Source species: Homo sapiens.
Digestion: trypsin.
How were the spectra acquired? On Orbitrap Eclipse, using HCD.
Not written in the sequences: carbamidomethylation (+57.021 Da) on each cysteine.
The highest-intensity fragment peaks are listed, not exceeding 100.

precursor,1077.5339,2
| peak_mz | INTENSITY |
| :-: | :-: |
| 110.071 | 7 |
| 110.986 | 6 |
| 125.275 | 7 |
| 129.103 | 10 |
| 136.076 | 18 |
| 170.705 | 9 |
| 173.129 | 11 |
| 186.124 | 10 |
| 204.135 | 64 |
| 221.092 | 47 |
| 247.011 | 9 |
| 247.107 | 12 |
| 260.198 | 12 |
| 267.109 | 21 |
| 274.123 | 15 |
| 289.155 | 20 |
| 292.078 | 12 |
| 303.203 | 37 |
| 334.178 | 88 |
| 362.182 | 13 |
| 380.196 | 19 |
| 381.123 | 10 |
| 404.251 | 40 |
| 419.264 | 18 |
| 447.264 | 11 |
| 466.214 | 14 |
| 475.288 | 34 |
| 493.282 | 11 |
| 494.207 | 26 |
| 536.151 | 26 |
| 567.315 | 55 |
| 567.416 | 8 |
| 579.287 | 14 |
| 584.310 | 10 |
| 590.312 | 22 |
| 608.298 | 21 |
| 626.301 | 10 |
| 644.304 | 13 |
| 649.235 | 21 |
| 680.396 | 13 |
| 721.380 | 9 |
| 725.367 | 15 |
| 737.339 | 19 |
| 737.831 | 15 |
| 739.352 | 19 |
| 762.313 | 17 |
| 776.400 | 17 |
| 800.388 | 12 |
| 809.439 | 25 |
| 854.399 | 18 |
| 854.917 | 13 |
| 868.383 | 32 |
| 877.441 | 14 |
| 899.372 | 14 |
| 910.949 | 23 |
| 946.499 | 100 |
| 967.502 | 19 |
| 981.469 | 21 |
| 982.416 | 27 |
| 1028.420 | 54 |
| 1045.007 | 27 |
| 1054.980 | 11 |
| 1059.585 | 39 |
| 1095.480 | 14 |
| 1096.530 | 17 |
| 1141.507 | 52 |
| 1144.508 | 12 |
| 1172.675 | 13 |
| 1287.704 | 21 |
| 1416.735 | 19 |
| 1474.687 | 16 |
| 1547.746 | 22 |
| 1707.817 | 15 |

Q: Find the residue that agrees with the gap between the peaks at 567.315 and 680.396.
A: With a residue mass of 113.084, leucine or isoleucine (L/I) matches the gap of 113.081.

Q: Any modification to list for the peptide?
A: No modification to report.

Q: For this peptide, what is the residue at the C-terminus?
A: Lysine (K).

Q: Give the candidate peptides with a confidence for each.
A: YGIICMEDLIHEIYTVGK
Reliability: 0.99

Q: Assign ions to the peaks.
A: {"y(2)+": 204.135, "y(3)+": 303.203, "y(4)+": 404.251, "y(5)+": 567.315, "y(6)+": 680.396, "y(7)+": 809.439, "y(8)+": 946.499, "y(9)+": 1059.585, "y(10)+": 1172.675, "y(11)+": 1287.704, "y(12)+": 1416.735, "y(14)+": 1707.817, "y(14)++": 854.399, "y(15)++": 910.949, "y(16)++": 967.502, "b(2)+": 221.092, "b(3)+": 334.178, "b(4)+": 447.264, "b(8)+": 982.416, "b(9)+": 1095.480, "b(12)+": 1474.687, "b(12)++": 737.831, "y(1)-H2O+": 129.103, "y(2)-H2O+": 186.124, "a(4)+": 419.264, "int(HE)": 267.109, "int(IC)": 274.123, "int(CM)": 292.078, "int(IHE-H2O)": 362.182, "int(IHE)": 380.196, "int(CMED)": 536.151, "Imm-H": 110.071, "Imm-Y": 136.076}

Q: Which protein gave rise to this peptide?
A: Large ribosomal subunit protein uL30 (RPL7, P18124), residues 182 to 199.

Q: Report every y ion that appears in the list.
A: y2, y3, y4, y5, y6, y7, y8, y9, y10, y11, y12, y14, y15 and y16.

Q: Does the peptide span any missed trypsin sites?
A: No missed sites.

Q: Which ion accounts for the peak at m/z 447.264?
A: m/z 447.264 is due to b(4)+, that is, the first 4 residues (YGII), charge 1+.